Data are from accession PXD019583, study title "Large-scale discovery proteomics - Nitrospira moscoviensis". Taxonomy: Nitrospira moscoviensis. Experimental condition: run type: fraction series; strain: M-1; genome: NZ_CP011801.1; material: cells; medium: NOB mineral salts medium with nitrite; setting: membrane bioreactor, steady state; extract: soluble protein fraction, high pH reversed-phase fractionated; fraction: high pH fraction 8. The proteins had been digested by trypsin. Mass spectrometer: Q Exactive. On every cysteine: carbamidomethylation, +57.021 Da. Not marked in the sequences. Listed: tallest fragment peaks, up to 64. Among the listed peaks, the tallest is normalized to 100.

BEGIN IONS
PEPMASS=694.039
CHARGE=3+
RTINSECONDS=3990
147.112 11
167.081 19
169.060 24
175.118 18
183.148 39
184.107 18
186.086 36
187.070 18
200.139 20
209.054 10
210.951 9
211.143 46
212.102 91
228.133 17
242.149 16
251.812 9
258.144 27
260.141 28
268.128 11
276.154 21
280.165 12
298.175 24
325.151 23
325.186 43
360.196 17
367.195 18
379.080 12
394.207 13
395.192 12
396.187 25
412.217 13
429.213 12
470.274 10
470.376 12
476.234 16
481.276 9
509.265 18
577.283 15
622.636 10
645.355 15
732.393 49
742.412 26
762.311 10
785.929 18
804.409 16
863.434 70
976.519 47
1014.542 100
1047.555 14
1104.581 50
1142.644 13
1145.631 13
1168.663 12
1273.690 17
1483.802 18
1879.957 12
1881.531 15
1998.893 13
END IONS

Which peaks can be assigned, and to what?
1014.542 = y9 | 325.186 = internal-PNL | 186.086 = b2 | 258.144 = y2-H2O | 742.412 = y13++ | 298.175 = internal-LSP | 169.060 = b2-NH3 | 276.154 = y2 | 1483.802 = y13 | 785.929 = y14++ | 1273.690 = y11 | 476.234 = y4 | 804.409 = y7 | 577.283 = y5 | 412.217 = internal-PNLS | 1142.644 = y10 | 1145.631 = b11-H2O | 280.165 = internal-LSP-H2O | 429.213 = internal-SPLM | 147.112 = y1

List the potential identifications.
ANPNLSPLMKPLNLTAEEK, probability 0.99

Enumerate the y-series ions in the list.
y1, y2, y4, y5, y7, y9, y10, y11, y13 and y14.